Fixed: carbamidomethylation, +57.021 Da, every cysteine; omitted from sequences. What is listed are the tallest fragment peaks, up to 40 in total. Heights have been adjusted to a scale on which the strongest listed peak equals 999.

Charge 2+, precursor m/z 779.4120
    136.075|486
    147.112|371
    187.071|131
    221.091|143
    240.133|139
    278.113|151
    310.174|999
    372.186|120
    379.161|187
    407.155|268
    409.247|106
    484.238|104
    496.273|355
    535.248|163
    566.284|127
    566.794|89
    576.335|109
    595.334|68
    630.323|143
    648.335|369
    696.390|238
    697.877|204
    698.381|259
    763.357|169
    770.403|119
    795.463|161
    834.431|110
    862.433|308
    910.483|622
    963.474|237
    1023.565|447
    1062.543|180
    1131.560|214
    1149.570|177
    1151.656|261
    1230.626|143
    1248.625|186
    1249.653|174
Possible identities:
1) YGGEKIDVTVSVYK (confidence 99%)
Mods: none
Monoisotopic mass: 1556.8086 Da
Matched intensity: 94%
Species: Mus musculus
Neutral mass: 1556.809 Da
Stretches of unproven order: none
Peak labels: immonium Y (136.08), y1 (147.11), int GE (187.07), b2 (221.09), b3 (278.11), y2 (310.17), int GGEK (372.19), a4 (379.16), b4 (407.16), y3 (409.25), y4 (496.27), b5 (535.25), b11-H2O^2+ (566.28), y10^2+ (576.34), y5 (595.33), b6-H2O (630.32), b6 (648.34), y6 (696.39), y13^2+ (697.88), y13^2+ isotope (698.38), b7 (763.36), prec-H2O^2+ (770.40), y7 (795.46), a8 (834.43), b8 (862.43), y8 (910.48), b9 (963.47), y9 (1023.57), b10 (1062.54), b11-H2O (1131.56), b11 (1149.57), y10 (1151.66), b12-H2O (1230.63), b12 (1248.63)

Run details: This one is from Mus musculus. The digest was prepared with trypsin. The mass spectrometer used was Orbitrap Fusion Lumos, with HCD as the fragmentation method.